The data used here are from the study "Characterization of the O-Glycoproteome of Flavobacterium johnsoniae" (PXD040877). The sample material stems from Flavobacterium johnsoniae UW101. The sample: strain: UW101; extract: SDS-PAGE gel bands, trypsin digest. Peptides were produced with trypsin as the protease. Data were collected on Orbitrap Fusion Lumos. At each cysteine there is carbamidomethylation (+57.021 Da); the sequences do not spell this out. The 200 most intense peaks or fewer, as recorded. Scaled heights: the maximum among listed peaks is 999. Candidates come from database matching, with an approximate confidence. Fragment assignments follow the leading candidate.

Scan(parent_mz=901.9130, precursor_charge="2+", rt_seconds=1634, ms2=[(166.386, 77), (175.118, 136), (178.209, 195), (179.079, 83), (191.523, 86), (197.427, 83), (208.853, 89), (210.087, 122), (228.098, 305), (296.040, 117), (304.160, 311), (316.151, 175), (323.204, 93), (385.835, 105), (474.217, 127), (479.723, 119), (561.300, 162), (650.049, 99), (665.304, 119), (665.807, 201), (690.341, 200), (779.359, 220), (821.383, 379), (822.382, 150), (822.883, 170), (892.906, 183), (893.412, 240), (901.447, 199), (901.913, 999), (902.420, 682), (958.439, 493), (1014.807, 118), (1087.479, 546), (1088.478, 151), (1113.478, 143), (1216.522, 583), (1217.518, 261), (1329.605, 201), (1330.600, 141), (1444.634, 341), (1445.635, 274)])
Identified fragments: y1+ = 175.118, b3-H2O+ = 228.098, y2+ = 304.160, internal SLD = 316.151, b5+ = 474.217, y7++ = 479.723, y4+ = 561.300, y10++ = 665.304, y5+ = 690.341, y12++ = 779.359, y6+ = 821.383, y6+ M+1 = 822.382, y13++ = 822.883, p-H2O++ = 892.906, p-H2O++ M+1 = 893.412, p++ = 901.913, p++ M+1 = 902.420, y7+ = 958.439, y8+ = 1087.479, y8+ M+1 = 1088.478, b10+ = 1113.478, y9+ = 1216.522, y9+ M+1 = 1217.518, y10+ = 1329.605, y10+ M+1 = 1330.600, y11+ = 1444.634, y11+ M+1 = 1445.635
What it could be: {"ASSLDLEEHMEKEER": "high"}
Modifications: none
Molecular formula: C73H119N21O30S
Theoretical neutral mass: 1801.8152 Da
Share of listed intensity explained: 82%
Protein match: Hemerythrin HHE cation binding domain protein (Fjoh_4057, A5FCK3)
Residues: 124-138
Protein's organism: Flavobacterium johnsoniae
Neutral mass: 1801.811 Da
Order taken from the database: A1-S2, K12-E13